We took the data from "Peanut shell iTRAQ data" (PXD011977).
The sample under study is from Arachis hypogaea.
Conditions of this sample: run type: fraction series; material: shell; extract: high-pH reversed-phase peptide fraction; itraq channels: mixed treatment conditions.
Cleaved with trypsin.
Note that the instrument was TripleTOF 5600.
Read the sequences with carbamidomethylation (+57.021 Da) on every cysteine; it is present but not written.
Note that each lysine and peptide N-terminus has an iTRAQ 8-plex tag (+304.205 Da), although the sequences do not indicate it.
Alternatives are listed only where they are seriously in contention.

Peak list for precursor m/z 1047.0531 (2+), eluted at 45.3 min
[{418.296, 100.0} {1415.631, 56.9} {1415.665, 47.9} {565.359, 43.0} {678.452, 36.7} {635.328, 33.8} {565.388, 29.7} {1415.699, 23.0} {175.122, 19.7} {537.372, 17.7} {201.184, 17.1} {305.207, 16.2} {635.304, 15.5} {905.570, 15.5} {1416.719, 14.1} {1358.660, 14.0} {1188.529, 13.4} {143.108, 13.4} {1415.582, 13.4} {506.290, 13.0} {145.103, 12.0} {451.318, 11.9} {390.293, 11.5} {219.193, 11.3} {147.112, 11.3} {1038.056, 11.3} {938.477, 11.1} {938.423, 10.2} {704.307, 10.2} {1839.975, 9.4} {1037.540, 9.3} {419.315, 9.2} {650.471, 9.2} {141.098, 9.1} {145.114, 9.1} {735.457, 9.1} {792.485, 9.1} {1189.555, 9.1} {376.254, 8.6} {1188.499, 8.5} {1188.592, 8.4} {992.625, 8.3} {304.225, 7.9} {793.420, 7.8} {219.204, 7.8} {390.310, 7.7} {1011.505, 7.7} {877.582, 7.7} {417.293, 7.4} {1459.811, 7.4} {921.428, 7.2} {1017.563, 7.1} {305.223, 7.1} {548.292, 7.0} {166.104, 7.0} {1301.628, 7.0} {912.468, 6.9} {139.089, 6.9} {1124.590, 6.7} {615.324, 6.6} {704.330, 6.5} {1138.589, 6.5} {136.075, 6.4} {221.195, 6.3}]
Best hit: LFIGGISYSTDEMSLR
How sure: very strong, 99%
Modified residues: only the fixed ones | Calculated mass: 2092.0817 Da | Matched intensity: 44% | Bond coverage: 10 of 15 | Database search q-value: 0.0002 | Observed mass: 2092.092 Da | Residues the ladder does not order: S9-D11, E12-L15
Marked peaks:
| m/z | ion |
|---|---|
| 136.08 | immonium Y |
| 175.12 | y1 |
| 418.30 | b1 |
| 537.37 | a2 |
| 565.36 | b2 |
| 635.33 | y5 |
| 678.45 | b3 |
| 735.46 | b4 |
| 792.49 | b5 |
| 877.58 | a6 |
| 905.57 | b6 |
| 938.42 | y8 |
| 992.63 | b7 |
| 1038.06 | p-H2O^2+ |
| 1188.53 | y10 |
| 1301.63 | y11 |
| 1415.63 | y13 |